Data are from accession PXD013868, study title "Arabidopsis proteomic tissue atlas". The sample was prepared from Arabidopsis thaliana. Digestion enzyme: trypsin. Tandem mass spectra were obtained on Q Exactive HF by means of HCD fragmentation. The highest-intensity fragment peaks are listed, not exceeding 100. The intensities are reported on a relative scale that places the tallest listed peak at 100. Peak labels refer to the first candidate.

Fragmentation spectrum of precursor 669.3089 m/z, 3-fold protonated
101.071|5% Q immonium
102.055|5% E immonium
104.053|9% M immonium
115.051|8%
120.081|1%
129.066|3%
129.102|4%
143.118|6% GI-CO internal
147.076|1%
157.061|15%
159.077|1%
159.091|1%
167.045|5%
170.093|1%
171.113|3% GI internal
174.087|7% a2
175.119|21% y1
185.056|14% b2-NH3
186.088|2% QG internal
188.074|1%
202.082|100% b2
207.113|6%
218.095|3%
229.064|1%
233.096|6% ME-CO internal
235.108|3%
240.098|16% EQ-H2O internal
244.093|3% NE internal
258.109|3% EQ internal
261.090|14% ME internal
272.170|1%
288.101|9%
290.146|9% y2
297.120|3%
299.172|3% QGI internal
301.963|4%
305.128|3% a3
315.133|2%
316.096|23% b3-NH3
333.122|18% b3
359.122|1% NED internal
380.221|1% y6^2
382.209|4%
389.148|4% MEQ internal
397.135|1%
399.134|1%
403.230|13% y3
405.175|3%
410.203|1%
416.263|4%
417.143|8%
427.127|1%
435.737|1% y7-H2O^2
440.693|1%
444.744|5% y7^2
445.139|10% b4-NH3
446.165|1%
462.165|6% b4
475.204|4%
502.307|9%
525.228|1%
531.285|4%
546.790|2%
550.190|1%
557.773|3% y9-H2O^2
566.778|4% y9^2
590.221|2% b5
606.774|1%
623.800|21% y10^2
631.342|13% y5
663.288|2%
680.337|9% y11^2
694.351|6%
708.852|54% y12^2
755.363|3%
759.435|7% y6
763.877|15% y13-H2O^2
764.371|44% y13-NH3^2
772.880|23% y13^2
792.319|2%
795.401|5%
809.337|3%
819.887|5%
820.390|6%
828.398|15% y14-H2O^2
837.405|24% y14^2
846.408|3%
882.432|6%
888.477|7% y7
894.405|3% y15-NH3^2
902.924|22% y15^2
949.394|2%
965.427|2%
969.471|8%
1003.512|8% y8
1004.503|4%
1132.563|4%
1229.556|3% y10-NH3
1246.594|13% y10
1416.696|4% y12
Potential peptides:
1) SNMEQGINEDEKEVIDR (99%)
PTMs: none | Monoisotopic mass: 2004.9058 Da | Error: -0.5 ppm | Bond coverage: 14 of 16 | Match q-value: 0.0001 | Order not shown by the fragments: S1-N2, E13-V14
Probably mixed in: QHEGDLEASASSTYDLQR (3+, m/z 669.64): 416.263 -> y3, 531.285 -> y4, 694.351 -> y5, 795.401 -> y6, 809.337 -> b7, 882.432 -> y7